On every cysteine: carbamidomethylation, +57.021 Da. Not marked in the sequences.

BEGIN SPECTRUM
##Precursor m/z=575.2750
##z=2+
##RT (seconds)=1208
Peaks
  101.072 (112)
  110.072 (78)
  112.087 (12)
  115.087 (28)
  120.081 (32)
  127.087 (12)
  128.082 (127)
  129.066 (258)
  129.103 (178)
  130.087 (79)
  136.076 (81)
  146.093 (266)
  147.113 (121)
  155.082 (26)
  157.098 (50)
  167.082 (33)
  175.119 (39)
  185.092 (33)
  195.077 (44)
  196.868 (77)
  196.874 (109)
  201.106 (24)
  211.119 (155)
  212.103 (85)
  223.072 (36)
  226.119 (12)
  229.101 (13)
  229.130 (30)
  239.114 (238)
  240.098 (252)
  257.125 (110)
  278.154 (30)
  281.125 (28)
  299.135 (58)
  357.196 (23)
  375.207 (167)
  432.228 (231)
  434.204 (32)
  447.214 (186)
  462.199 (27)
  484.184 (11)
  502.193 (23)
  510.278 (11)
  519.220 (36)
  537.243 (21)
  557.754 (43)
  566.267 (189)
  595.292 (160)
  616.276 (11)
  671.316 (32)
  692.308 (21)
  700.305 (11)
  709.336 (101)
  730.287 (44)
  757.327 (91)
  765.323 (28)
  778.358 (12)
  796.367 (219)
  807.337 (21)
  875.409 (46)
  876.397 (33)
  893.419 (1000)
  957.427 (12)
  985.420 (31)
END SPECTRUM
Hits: {"QQPSNYGPMK": 0.99}
Mods: none | Elemental formula: C49H76N14O16S | Calculated mass: 1148.5284 Da | Error: +6.1 ppm | Protein match: Heterogeneous nuclear ribonucleoproteins A2/B1 (HNRNPA2B1, P22626) | Location: 308-317 | Taxon: Homo sapiens | Neutral mass: 1148.535 Da | Order taken from the database: none
Labelled peaks: 893.419: y8, 240.098: b2-NH3, 239.114: b2-H2O, 432.228: y4, 796.367: y7, 566.267: prec-H2O++, 447.214: y8++, 129.103: y1-H2O, 375.207: y3, 595.292: y5, 147.113: y1, 101.072: a1, 257.125: b2, 709.336: y6, 757.327: b7-H2O, 136.076: imm(Y), 130.087: y1-NH3, 299.135: int(PSN), 157.098: int(PS-CO), 875.409: y8-H2O, 519.220: int(PSNYG), 185.092: int(PS), 167.082: int(PS-H2O), 876.397: y8-NH3, 985.420: b9-H2O, 229.130: a2, 278.154: y2, 281.125: int(PSN-H2O), 462.199: int(PSNY), 155.082: int(GP), 201.106: int(PM-CO), 357.196: y3-H2O, 537.243: b5-H2O, 692.308: y6-NH3, 229.101: int(PM), 226.119: int(QP), 127.087: int(GP-CO), 778.358: y7-H2O, 616.276: int(PSNYGP), 700.305: b6-H2O

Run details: Taxon: Homo sapiens. Sample conditions: strain: HEK293; material: cells; fraction: 09. Fragmentation was done with HCD.